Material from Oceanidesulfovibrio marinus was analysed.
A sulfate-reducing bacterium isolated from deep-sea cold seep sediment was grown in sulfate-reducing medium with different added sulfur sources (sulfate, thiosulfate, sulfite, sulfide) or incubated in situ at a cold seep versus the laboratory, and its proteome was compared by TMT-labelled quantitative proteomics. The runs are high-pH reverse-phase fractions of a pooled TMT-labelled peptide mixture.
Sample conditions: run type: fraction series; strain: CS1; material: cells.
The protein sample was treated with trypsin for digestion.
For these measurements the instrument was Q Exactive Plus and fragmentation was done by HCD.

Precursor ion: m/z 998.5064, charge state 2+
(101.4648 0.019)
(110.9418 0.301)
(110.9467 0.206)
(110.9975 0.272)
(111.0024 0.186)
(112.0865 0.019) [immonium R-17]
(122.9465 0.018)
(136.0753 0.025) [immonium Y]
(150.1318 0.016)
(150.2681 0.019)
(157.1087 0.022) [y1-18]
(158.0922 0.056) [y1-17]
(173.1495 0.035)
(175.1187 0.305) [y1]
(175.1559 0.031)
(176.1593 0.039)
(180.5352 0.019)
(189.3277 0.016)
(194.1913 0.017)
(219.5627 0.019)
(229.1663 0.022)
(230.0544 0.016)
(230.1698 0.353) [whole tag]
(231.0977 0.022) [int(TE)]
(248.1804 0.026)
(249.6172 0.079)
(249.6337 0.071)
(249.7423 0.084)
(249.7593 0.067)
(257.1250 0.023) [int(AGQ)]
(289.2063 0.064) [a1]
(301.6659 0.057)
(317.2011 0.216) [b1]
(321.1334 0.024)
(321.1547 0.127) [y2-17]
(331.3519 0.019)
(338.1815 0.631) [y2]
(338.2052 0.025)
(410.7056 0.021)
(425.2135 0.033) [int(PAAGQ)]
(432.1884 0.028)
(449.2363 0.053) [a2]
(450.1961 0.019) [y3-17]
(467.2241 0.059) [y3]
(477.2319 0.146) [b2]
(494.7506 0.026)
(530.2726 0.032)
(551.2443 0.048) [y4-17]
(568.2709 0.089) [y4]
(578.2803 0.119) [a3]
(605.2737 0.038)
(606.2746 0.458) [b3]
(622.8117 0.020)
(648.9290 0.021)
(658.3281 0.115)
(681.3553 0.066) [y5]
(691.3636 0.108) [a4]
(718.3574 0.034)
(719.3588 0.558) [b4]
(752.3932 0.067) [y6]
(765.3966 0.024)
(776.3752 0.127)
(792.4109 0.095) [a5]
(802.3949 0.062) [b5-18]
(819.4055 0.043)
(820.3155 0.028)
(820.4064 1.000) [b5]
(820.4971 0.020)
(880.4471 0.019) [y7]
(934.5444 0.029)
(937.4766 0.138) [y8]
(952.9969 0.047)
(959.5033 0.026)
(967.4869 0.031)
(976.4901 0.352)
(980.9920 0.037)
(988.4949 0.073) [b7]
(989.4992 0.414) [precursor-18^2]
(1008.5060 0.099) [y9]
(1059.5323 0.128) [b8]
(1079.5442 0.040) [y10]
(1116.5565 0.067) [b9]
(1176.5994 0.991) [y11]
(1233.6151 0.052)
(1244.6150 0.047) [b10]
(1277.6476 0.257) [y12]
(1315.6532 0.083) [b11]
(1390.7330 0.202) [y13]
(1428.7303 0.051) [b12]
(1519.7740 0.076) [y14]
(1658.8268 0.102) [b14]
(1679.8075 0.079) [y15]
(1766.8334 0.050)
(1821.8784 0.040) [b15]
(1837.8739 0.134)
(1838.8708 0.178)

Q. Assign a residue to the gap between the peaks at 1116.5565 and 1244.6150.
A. The spacing of 128.0585 matches glutamine (Q), whose residue mass is 128.0586.

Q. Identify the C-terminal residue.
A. Residue: arginine (R).

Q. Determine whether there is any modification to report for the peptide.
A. Yes, modified as follows: a TMT 6/10/11-plex tag on the N-terminus and carbamidomethylation on C2.

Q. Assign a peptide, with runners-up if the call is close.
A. [TMT6plex]-SC[Carbamidomethyl]ELTPAAGQALTEYR, near certain

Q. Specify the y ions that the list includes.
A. y1, y2, y3, y4, y5, y6, y7, y8, y9, y10, y11, y12, y13, y14 and y15.

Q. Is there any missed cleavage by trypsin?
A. None were missed.